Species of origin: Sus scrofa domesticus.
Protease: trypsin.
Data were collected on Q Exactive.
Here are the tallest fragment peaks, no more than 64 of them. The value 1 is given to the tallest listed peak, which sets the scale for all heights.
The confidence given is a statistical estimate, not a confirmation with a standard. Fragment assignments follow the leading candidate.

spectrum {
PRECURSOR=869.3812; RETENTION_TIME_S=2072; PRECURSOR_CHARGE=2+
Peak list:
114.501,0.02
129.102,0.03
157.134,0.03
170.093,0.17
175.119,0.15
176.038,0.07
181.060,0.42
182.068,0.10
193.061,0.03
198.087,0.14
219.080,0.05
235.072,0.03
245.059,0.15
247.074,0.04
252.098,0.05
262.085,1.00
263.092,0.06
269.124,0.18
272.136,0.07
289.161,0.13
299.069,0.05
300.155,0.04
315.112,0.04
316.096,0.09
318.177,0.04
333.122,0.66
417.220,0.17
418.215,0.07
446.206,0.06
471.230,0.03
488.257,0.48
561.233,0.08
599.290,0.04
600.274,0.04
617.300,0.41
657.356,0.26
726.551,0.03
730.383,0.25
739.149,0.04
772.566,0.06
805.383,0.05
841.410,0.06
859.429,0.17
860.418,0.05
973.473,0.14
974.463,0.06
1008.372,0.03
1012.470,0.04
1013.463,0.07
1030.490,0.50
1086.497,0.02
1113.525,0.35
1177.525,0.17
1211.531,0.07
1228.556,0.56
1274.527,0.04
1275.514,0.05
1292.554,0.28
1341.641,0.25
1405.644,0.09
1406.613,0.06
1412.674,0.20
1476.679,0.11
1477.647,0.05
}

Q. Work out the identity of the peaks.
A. 175.119 = y1+ +R, 289.161 = y2+ +N, 417.220 = y3+ +Q, 488.257 = y4+ +A, 617.300 = y5+ +E, 730.383 = y6+ +I, 859.429 = y7+ +E, 973.473 = y8+ +N, 1030.490 = y9+ +G, 1177.525 = y10+ +M(+15.99), 1292.554 = y11+ +D, 1405.644 = y12+ +L, 1476.679 = y13+ +A, 262.085 = b2+ +NM(+15.99), 333.122 = b3+ +A, 446.206 = b4+ +L, 561.233 = b5+ +D, 1008.372 = b9+, 272.136 = y2-NH3+, 471.230 = y4-NH3+, 599.290 = y5-H2O+, 600.274 = y5-NH3+, 841.410 = y7-H2O+, 1012.470 = y9-H2O+, 1013.463 = y9-NH3+, 1113.525 = y10-CH4SO+, 1228.556 = y11-CH4SO+, 1341.641 = y12-CH4SO+, 1412.674 = y13-CH4SO+, 198.087 = b2-CH4SO+, 245.059 = b2-NH3+, 269.124 = b3-CH4SO+, 315.112 = b3-H2O+, 316.096 = b3-NH3+, 219.080 = M(+15.99)A internal, 300.155 = ALD internal

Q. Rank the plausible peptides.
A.
1. NM(+15.99)ALDM(+15.99)GNEIEAQNR 99%

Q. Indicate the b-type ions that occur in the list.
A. b2, b3, b4, b5 and b9.

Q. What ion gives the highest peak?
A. The peak at m/z 262.085 is the ion b2+, which here means the first 2 residues (NM), charge 1+.